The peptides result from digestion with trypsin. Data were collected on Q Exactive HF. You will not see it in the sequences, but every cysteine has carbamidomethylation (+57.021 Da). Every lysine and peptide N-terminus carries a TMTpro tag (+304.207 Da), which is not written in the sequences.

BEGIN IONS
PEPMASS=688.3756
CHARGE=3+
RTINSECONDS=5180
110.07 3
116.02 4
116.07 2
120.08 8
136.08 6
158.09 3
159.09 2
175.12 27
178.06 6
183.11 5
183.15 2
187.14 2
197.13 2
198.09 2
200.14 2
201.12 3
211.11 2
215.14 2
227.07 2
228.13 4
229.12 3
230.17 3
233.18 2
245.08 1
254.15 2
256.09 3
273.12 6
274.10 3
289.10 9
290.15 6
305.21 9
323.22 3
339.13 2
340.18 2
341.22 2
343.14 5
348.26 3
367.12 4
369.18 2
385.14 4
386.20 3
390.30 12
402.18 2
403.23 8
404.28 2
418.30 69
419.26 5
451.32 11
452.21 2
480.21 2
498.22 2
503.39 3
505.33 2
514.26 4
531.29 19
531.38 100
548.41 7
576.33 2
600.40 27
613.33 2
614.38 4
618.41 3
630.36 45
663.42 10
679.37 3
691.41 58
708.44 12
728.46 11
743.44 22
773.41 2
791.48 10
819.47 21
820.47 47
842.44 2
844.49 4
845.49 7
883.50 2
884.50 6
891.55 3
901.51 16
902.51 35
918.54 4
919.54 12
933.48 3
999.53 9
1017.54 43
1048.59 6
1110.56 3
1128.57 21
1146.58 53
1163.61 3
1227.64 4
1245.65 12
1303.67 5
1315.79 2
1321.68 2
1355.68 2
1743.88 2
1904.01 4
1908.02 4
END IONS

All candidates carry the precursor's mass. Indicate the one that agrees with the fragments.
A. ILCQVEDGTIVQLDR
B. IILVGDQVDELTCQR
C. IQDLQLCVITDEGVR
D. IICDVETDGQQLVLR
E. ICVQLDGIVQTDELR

ILCQVEDGTIVQLDR, choice A.

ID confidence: 99%
Marked peaks:
158.09	y1-NH3+
175.12	y1+
187.14	int(TI-CO)
197.13	int(TI-H2O)
200.14	int(QV-CO)
201.12	int(VE-CO)
211.11	int(VE-H2O)
215.14	int(TI)
227.07	int(ED-H2O)
228.13	int(QV)
229.12	int(VE)
245.08	int(ED)
256.09	int(DGT-H2O)
273.12	y2-NH3+
274.10	int(DGT)
289.10	int(CQ)
290.15	y2+
305.21	whole tag
341.22	int(IVQ)
386.20	y3-NH3+
390.30	a1+
402.18	int(LCQ)
403.23	y3+
418.30	b1+
503.39	a2+
514.26	y4-NH3+
531.29	y4+
531.38	b2+
613.33	y5-NH3+
630.36	y5+
663.42	a3+
691.41	b3+
743.44	y6+
791.48	a4+
819.47	b4+
844.49	y7+
883.50	y8-H2O+
901.51	y8+
918.54	b5+
1355.68	y12-NH3+